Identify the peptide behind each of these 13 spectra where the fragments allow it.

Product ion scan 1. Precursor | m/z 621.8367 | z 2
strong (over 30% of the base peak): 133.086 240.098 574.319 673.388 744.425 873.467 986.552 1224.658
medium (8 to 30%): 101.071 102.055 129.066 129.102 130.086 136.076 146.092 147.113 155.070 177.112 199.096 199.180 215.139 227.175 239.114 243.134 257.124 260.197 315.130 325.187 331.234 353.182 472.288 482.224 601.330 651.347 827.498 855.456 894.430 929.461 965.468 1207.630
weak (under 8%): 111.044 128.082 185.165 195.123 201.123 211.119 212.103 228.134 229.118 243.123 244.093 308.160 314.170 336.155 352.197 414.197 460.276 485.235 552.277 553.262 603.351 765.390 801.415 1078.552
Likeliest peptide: QQLEAVNEAIK
Est. probability: 99%
Modifications: none
Chemical formula: C53H91N15O19
Mass error: -2.2 ppm
Intensity explained: 58%
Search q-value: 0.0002
Ion assignments:
101.071,a1
102.055,imm(E)
129.102,y1-H2O
130.086,y1-NH3
147.113,y1
215.139,internal LE-CO
239.114,b2-H2O
240.098,b2-NH3
243.134,internal LE
244.093,internal NE
257.124,b2
260.197,y2
314.170,internal LEA
315.130,internal NEA
331.234,y3
352.197,b3-H2O
353.182,b3-NH3
414.197,internal EAVN
460.276,y4
482.224,b4-NH3
552.277,b5-H2O
553.262,b5-NH3
574.319,y5
651.347,b6-H2O
673.388,y6
744.425,y7
765.390,b7-H2O
855.456,y8-H2O
873.467,y8
894.430,b8-H2O
965.468,b9-H2O
986.552,y9
1078.552,b10-H2O

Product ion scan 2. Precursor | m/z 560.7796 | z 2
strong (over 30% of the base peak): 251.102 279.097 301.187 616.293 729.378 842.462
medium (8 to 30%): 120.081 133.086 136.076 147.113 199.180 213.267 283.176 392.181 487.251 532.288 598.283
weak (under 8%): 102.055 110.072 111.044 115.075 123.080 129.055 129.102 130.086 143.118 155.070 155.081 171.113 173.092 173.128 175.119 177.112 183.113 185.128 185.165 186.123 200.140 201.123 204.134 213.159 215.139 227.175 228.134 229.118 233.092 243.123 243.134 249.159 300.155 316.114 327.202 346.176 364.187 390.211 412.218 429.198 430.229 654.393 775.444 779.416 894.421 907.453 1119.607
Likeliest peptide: DYILEGEPGK
Est. probability: 99%
Modifications: none
Chemical formula: C50H77N11O18
Mass error: -0.1 ppm
Intensity explained: 80%
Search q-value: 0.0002
Ion assignments:
102.055,imm(E)
129.102,y1-H2O
130.086,y1-NH3
136.076,imm(Y)
147.113,y1
155.081,internal PG
186.123,y2-H2O
199.180,internal IL-CO
204.134,y2
215.139,internal LE-CO
227.175,internal IL
243.134,internal LE
251.102,a2
279.097,b2
283.176,y3-H2O
300.155,internal LEG
301.187,y3
316.114,internal EGE
364.187,a3
392.181,b3
412.218,y4-H2O
429.198,internal LEGE
430.229,y4
487.251,y5
598.283,y6-H2O
616.293,y6
729.378,y7
842.462,y8

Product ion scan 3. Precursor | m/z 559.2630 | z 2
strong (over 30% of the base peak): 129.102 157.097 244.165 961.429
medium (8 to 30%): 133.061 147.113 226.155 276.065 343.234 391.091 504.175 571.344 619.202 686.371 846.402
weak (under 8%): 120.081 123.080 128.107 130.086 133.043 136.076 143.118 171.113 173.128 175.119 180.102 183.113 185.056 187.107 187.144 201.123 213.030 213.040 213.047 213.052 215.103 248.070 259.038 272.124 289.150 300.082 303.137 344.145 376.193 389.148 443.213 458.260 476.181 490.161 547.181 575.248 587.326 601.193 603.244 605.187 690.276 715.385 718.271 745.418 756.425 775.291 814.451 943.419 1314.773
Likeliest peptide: GVDC(+57.02)DIDVPK
Est. probability: 99%
Modifications: carbamidomethylation on C4
Chemical formula: C46H76N12O18S
Mass error: -0.6 ppm
Intensity explained: 77%
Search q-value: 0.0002
Ion assignments:
129.102,a2
130.086,y1-NH3
133.043,imm(C(cam))
147.113,y1
157.097,b2
187.107,internal VD-CO
215.103,internal VD
226.155,y2-H2O
244.165,y2
248.070,internal DC(+57.02)-CO
272.124,b3
276.065,internal DC(+57.02)
343.234,y3
344.145,internal DID
389.148,internal C(+57.02)DI
391.091,internal DC(+57.02)D
443.213,internal DIDV
458.260,y4
490.161,internal VDC(+57.02)D
504.175,internal DC(+57.02)DI
547.181,b5
571.344,y5
686.371,y6
775.291,b7
846.402,y7
943.419,y8-H2O
961.429,y8

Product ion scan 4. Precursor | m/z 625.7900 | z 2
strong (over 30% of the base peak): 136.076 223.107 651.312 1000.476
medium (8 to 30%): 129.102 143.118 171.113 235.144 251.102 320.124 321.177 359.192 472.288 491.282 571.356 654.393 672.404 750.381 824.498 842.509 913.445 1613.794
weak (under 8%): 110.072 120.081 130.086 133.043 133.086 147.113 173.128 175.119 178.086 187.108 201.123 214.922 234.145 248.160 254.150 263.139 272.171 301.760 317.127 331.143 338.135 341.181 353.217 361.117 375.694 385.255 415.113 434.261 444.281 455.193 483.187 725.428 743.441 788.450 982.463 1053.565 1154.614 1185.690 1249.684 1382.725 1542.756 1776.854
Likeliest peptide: SYSYVC(+57.02)GISSK
Est. probability: 99%
Modifications: carbamidomethylation on C6
Chemical formula: C54H83N13O19S
Mass error: +0.4 ppm
Intensity explained: 65%
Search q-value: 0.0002
Ion assignments:
129.102,y1-H2O
130.086,y1-NH3
133.043,imm(C(cam))
136.076,imm(Y)
143.118,internal GI-CO
147.113,y1
171.113,internal GI
173.128,internal IS-CO
201.123,internal IS
223.107,a2
234.145,y2
235.144,internal YV-CO
251.102,b2
263.139,internal YV
317.127,internal VC(+57.02)G
320.124,b3-H2O
321.177,y3
331.143,internal C(+57.02)GI
338.135,b3
375.694,y7 2+
434.261,y4
483.187,b4-H2O
491.282,y5
651.312,y6
750.381,y7
913.445,y8
982.463,y9-H2O
1000.476,y9

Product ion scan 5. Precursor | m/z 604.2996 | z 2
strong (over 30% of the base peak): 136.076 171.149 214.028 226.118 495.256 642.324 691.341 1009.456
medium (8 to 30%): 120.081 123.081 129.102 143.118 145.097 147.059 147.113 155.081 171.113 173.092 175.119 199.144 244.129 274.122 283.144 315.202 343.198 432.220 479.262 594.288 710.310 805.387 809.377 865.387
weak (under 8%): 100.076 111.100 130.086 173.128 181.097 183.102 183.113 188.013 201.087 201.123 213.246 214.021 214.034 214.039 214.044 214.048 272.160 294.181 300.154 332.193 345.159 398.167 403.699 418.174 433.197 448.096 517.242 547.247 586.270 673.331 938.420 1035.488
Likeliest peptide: VVAEVYDQER
Est. probability: 99%
Modifications: none
Chemical formula: C52H82N14O19
Mass error: -2.8 ppm
Intensity explained: 25%
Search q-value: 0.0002
Ion assignments:
136.076,imm(Y)
171.149,a2
175.119,y1
199.144,b2
300.154,internal VAE
432.220,y3
547.247,y4
710.310,y5
809.377,y6
938.420,y7
1009.456,y8

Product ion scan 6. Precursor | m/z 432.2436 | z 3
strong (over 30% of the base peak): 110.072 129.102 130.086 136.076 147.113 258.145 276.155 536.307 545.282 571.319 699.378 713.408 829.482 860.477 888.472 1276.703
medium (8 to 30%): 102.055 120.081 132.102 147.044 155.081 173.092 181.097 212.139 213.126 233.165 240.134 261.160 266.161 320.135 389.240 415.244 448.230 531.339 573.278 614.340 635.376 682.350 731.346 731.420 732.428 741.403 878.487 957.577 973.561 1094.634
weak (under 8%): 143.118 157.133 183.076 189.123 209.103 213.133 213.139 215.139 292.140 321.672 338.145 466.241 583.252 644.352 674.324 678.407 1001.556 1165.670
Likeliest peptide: EAHKPPVFIEK
Est. probability: 99%
Modifications: none
Chemical formula: C61H95N15O16
Mass error: +0.7 ppm
Intensity explained: 53%
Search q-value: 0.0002
Ion assignments:
102.055,a1
110.072,imm(H)
120.081,imm(F)
129.102,y1-H2O
130.086,y1-NH3
147.113,y1
173.092,a2
183.076,b2-H2O
209.103,internal AH
233.165,internal FI-CO
258.145,y2-H2O
261.160,internal FI
266.161,internal HK
276.155,y2
320.135,b3-H2O
321.672,b6-H2O 2+
338.145,b3
389.240,y3
415.244,y7 2+
448.230,b4-H2O
466.241,b4
536.307,y4
545.282,b5-H2O
635.376,y5
732.428,y6
741.403,b7-H2O
829.482,y7
888.472,b8-H2O
957.577,y8
1001.556,b9-H2O
1094.634,y9
1165.670,y10

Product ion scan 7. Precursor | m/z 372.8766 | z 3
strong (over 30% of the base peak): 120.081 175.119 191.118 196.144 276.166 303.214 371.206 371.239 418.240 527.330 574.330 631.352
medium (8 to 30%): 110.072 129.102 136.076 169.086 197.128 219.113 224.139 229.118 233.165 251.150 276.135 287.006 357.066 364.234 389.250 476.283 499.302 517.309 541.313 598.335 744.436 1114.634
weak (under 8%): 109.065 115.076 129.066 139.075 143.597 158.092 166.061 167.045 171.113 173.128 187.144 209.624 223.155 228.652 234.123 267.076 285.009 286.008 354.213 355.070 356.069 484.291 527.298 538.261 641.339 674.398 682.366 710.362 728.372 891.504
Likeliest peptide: LHLYNSLTR
Est. probability: 99%
Modifications: none
Chemical formula: C50H81N15O14
Mass error: -0.7 ppm
Intensity explained: 25%
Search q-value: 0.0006
Ion assignments:
110.072,imm(H)
136.076,imm(Y)
158.092,y1-NH3
175.119,y1
223.155,a2
251.150,b2
276.166,y2
364.234,b3
371.239,y3-H2O
389.250,y3
476.283,y4
499.302,a4
527.298,b4
641.339,b5
710.362,b6-H2O
728.372,b6

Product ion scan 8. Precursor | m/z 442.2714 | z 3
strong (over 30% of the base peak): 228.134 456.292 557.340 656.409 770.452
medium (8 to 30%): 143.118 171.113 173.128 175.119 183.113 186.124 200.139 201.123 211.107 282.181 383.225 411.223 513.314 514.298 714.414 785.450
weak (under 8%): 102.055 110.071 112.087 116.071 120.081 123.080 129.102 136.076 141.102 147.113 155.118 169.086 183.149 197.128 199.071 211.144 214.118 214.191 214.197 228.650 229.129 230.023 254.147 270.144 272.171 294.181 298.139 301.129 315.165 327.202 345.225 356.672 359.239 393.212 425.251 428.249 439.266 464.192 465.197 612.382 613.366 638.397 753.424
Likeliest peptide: VGKEVVGTLPGLR
Est. probability: 55%
Ion assignments:
102.055,imm(E)
112.087,imm(R-NH3)
129.102,a2
175.119,y1
315.165,internal GKE
345.225,y3
425.251,y4-NH3
456.292,y9 2+
613.366,y12 2+
638.397,y6-H2O
656.409,y6
753.424,b8-NH3

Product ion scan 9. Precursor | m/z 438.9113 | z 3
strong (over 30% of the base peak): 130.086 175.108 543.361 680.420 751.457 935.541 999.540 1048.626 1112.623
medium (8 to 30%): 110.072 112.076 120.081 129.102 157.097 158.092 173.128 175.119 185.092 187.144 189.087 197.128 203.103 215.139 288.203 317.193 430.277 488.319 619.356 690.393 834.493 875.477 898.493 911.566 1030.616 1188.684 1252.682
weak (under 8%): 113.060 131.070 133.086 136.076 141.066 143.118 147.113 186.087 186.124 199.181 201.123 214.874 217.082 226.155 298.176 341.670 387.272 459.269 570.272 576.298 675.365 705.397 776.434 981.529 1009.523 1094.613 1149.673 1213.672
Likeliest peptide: TTITM(+15.99)AHLLAAR
Est. probability: 99%
Modifications: oxidation on M5
Chemical formula: C56H99N17O17S
Mass error: -0.4 ppm
Intensity explained: 63%
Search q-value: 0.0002
Ion assignments:
110.072,imm(H)
158.092,y1-NH3
175.108,a2
175.119,y1
185.092,b2-H2O
187.144,internal TI-CO
197.128,internal TI-H2O
203.103,b2
215.139,internal TI
298.176,b3-H2O
317.193,y3
430.277,y4
543.361,y5
680.420,y6
751.457,y7
834.493,y8-CH4SO
898.493,y8
935.541,y9-CH4SO
981.529,y9-H2O
999.540,y9
1048.626,y10-CH4SO
1094.613,y10-H2O
1112.623,y10
1149.673,y11-CH4SO
1213.672,y11

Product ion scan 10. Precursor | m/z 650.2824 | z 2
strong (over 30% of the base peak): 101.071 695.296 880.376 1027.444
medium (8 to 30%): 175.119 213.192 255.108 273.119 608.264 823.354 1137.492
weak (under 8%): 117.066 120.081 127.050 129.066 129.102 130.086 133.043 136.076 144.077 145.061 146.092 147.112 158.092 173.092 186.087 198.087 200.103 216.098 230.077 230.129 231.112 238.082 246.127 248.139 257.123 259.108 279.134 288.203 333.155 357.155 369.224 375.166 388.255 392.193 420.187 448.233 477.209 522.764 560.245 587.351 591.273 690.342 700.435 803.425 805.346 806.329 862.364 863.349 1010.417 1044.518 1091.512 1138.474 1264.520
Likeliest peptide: GSQFGQSC(+57.02)C(+57.02)LR
Est. probability: 99%
Modifications: carbamidomethylation on C8 and carbamidomethylation on C9
Chemical formula: C51H82N18O18S2
Mass error: +0.5 ppm
Intensity explained: 82%
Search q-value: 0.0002
Ion assignments:
101.071,imm(Q)
117.066,a2
120.081,imm(F)
127.050,b2-H2O
133.043,imm(C(cam))
145.061,b2
158.092,y1-NH3
175.119,y1
186.087,internal GQ
198.087,internal SQ-H2O
216.098,internal SQ
255.108,b3-H2O
273.119,b3
288.203,y2
333.155,internal QFG
392.193,a4
420.187,b4
448.233,y3
477.209,b5
608.264,y4
695.296,y5
805.346,y6-H2O
806.329,y6-NH3
823.354,y6
862.364,y7-H2O
863.349,y7-NH3
880.376,y7
1010.417,y8-NH3
1027.444,y8
1137.492,y9-H2O
1138.474,y9-NH3

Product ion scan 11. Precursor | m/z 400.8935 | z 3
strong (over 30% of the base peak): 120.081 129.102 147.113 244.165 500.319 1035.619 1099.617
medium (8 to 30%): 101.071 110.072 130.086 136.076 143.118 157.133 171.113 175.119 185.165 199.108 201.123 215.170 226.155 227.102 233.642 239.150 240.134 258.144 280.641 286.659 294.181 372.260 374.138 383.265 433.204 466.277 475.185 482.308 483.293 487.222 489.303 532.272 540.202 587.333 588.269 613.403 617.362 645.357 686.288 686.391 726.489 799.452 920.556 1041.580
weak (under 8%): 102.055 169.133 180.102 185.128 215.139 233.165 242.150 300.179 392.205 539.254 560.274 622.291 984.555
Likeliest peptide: TPEM(+15.99)IIQKPK
Est. probability: 99%
Modifications: oxidation on M4
Chemical formula: C53H93N13O16S
Mass error: +0.2 ppm
Intensity explained: 54%
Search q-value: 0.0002
Ion assignments:
101.071,imm(Q)
102.055,imm(E)
129.102,y1-H2O
130.086,y1-NH3
147.113,y1
171.113,a2
199.108,b2
226.155,y2-H2O
242.150,y4-NH3 2+
244.165,y2
372.260,y3
374.138,internal PEM(+15.99)
475.185,b4
482.308,y4-H2O
483.293,y4-NH3
487.222,internal PEM(+15.99)I
500.319,y4
560.274,a5
588.269,b5
613.403,y5
726.489,y6
984.555,y8-H2O
1035.619,y9-CH4SO
1099.617,y9

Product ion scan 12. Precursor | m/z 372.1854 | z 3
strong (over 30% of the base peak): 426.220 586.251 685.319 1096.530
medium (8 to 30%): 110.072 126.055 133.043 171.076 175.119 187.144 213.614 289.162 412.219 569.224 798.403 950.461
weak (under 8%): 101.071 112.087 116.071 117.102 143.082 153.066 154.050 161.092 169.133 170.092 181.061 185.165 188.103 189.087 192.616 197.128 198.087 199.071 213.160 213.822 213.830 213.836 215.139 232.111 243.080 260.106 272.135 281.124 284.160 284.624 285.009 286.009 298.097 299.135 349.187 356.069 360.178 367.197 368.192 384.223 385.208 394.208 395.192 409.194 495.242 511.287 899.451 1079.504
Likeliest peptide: QSTIVC(+57.02)HNR
Est. probability: 99%
Modifications: carbamidomethylation on C6
Chemical formula: C44H75N17O15S
Mass error: -0.5 ppm
Intensity explained: 75%
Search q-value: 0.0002
Ion assignments:
101.071,a1
110.072,imm(H)
112.087,imm(R-NH3)
133.043,imm(C(cam))
161.092,internal ST-CO
171.076,internal ST-H2O
175.119,y1
185.165,internal IV-CO
187.144,internal TI-CO
188.103,a2
189.087,internal ST
197.128,internal TI-H2O
198.087,b2-H2O
199.071,b2-NH3
213.160,internal IV
213.614,y3 2+
215.139,internal TI
232.111,internal VC(+57.02)-CO
260.106,internal VC(+57.02)
272.135,y2-NH3
289.162,y2
298.097,internal C(+57.02)H
299.135,b3-H2O
409.194,y3-NH3
412.219,b4-H2O
426.220,y3
511.287,b5-H2O
569.224,y4-NH3
586.251,y4
685.319,y5
798.403,y6
899.451,y7

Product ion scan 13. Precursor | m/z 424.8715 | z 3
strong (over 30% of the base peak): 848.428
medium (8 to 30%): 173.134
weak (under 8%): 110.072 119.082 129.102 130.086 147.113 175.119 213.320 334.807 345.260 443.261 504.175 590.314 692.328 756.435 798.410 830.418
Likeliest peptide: none found

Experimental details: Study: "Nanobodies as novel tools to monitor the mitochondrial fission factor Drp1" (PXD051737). Sample organism: Homo sapiens. Peptides were generated by digestion with trypsin. MS used: Q Exactive HF. Peaks come from MaxQuant's processed lists, in which most multiply charged fragments are given as 1+.